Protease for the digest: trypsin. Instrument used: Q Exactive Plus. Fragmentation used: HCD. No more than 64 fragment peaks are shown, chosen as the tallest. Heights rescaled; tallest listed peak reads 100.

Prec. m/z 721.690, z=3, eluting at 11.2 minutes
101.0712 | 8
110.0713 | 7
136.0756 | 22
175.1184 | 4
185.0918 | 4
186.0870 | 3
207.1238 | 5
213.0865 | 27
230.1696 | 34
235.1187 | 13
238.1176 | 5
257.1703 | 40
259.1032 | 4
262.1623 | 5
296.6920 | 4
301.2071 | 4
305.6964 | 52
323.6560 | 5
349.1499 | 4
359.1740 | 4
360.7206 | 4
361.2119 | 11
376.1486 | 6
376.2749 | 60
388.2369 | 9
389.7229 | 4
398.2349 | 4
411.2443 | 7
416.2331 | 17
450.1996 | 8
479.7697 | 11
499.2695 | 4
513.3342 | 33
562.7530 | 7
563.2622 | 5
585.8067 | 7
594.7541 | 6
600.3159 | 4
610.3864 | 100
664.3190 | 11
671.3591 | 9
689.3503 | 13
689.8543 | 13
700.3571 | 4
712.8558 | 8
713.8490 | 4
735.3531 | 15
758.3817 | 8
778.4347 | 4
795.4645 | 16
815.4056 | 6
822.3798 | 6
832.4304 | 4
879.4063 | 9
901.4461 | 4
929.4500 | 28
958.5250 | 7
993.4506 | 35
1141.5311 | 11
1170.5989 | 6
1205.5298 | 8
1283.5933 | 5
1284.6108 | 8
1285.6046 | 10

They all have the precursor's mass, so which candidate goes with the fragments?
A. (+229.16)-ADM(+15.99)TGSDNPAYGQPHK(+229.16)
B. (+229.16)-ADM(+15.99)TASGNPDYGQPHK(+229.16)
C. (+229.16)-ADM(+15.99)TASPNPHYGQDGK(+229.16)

Option B. Matched b and y ion counts: 14 for A, 20 for B and 7 for C.

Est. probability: 99%
Assigned peaks: 610.39 is y3; 376.27 is y1; 305.70 is y3^2; 257.17 is y2^2; 993.45 is b8; 230.17 is intact tag; 513.33 is y2; 929.45 is b8-CH4SO; 213.09 is PD internal; 136.08 is imm. Y; 416.23 is b2; 795.46 is y5; 735.35 is b5; 235.12 is PH internal; 664.32 is b4; 479.77 is y6^2; 361.21 is y4-NH3^2; 1141.53 is b10-CH4SO; 671.36 is b5-CH4SO; 388.24 is a2; 879.41 is b7; 758.38 is b6-CH4SO; 101.07 is imm. Q; 1205.53 is b10; 585.81 is y8^2; 110.07 is imm. H; 958.53 is y6; 1170.60 is y8; 815.41 is b7-CH4SO; 822.38 is b6; 376.15 is PDY internal; 207.12 is PH-CO internal; 563.26 is b3; 185.09 is PD-CO internal; 499.27 is b3-CH4SO; 349.15 is YGQ internal; 301.21 is b1; 700.36 is precursor-CH4SO^3; 778.43 is y5-NH3; 259.10 is SGN internal; 389.72 is y5-NH3^2; 600.32 is b4-CH4SO; 398.23 is y5^2; 186.09 is GQ internal